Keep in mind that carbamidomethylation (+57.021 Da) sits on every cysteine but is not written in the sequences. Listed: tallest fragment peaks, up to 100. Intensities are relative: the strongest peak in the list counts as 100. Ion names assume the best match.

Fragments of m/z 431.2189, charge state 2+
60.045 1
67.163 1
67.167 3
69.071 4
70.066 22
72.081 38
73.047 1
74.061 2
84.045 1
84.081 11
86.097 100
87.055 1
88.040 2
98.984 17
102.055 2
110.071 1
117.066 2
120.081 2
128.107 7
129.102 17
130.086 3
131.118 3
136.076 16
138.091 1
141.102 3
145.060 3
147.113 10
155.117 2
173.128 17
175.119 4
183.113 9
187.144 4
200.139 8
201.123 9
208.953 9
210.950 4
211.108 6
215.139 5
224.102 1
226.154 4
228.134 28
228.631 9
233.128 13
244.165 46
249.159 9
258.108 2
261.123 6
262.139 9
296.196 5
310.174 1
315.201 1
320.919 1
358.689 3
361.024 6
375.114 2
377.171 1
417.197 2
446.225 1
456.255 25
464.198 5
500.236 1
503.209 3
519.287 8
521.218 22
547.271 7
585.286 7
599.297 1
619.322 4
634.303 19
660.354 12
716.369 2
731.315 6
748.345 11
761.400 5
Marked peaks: 60.045 [S immonium], 84.081 [K-NH3 immonium], 86.097 [L/I immonium], 87.055 [N immonium], 88.040 [D immonium], 129.102 [y1-H2O], 130.086 [y1-NH3], 147.113 [y1], 200.139 [a2], 211.108 [b2-NH3], 228.134 [b2], 262.139 [y2], 375.114 [internal GSDD], 464.198 [y4], 503.209 [y5-H2O], 521.218 [y5], 634.303 [y6], 731.315 [y7-NH3], 748.345 [y7]
Potential peptides:
* INIGSDDK (confidence 99%)
Calculated mass: 860.4240 Da
Mass error: -0.8 ppm
Intensity explained: 41%
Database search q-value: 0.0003
Species: Nezara viridula
Neutral mass: 860.423 Da
Order not fixed by the main ion series: S5-D6
Another precursor seems to contribute: VTLTSDPK (2+, m/z 430.74): 201.123 [b2], 244.165 [y2], 446.225 [y4], 547.271 [y5], 660.354 [y6], 761.400 [y7]

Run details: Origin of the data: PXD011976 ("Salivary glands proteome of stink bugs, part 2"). Sampled organism(s): Nezara viridula. Sample details: material: salivary glands; sex and stage: mature female; extract: soluble protein extract, trypsin digest. The proteins underwent trypsin digestion. Instrument = Q Exactive Plus.